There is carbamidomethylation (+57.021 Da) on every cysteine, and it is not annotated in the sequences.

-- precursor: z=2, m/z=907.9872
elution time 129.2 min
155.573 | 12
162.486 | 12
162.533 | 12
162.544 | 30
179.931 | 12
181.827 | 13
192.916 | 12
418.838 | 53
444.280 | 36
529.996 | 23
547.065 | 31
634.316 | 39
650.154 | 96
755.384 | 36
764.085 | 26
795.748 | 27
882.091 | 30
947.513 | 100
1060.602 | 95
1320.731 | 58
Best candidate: IEHDFLLSLLPSSSTR (90%)
Modified residues: none | Monoisotopic mass: 1813.9574 Da | Mass error: +1.3 ppm | Bonds covered: 4 of 15 | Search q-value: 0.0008 | From protein: Galactose-specific lectin nattectin-like (LOC113118795, A0A6P6REW8) | Position in protein: 69-84 | Observed mass: 1813.960 Da | Residues the ladder does not order: I1-D4, F5-L6, S8-L10, P11-R16
Fragment assignments: y6 = 634.32, y9 = 947.51, y10 = 1060.60, y12 = 1320.73, b6 = 755.38

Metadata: Sample source (organism): Carassius carassius. The sample: material: brain; extract: phosphopeptides (TiO2 enrichment). The digesting enzyme was trypsin. Instrument for these spectra: Q Exactive.